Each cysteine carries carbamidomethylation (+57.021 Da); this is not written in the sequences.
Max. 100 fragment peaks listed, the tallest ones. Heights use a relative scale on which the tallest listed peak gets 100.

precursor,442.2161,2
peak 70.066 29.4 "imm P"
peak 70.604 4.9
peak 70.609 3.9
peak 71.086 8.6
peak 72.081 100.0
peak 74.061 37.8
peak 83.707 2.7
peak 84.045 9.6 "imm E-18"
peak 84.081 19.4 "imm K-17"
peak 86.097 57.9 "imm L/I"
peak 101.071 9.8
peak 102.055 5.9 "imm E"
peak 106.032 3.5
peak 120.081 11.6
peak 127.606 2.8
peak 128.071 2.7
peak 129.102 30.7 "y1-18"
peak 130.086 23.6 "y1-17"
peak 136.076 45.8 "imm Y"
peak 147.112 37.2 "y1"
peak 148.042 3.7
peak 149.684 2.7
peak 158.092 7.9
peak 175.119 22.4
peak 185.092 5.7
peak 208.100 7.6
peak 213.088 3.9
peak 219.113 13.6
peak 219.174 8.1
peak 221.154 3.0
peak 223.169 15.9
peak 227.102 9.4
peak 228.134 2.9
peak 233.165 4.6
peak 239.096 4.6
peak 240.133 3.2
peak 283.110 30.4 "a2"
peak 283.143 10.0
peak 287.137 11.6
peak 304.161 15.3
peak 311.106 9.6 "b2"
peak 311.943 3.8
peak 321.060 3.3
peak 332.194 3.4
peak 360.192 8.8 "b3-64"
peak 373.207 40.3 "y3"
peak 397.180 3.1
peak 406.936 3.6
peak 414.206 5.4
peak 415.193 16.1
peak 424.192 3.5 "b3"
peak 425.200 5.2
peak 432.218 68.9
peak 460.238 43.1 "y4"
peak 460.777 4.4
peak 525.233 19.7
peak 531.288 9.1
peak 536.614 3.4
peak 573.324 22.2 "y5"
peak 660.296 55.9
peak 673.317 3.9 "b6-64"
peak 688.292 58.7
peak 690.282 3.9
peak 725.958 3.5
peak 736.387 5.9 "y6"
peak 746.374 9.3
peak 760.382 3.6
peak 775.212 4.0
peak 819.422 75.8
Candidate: M[+15.9949]YISPEK
Estimated confidence: near certain, 99%
Runners-up: none
Molecular formula: C39H62N8O13S
Calculated monoisotopic mass: 882.4157 Da
Precursor error: +2.2 ppm
Matched intensity: 38%
Bond coverage: 5 of 6
Protein's organism: Flavobacterium johnsoniae
Neutral mass: 882.418 Da

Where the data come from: Sampled organism(s): Flavobacterium johnsoniae. The sample: strain: CJ1827 (streptomycin-resistant derivative of ATCC 17061); material: cell lysate; medium: Casitone Yeast Extract (CYE); extract: anti-GFP co-immunoprecipitation after DSSO cross-linking. Peptides were generated by digestion with trypsin. Which instrument? Q Exactive Plus. Fragment peaks have been charge-reduced to 1+ wherever their charge could be determined.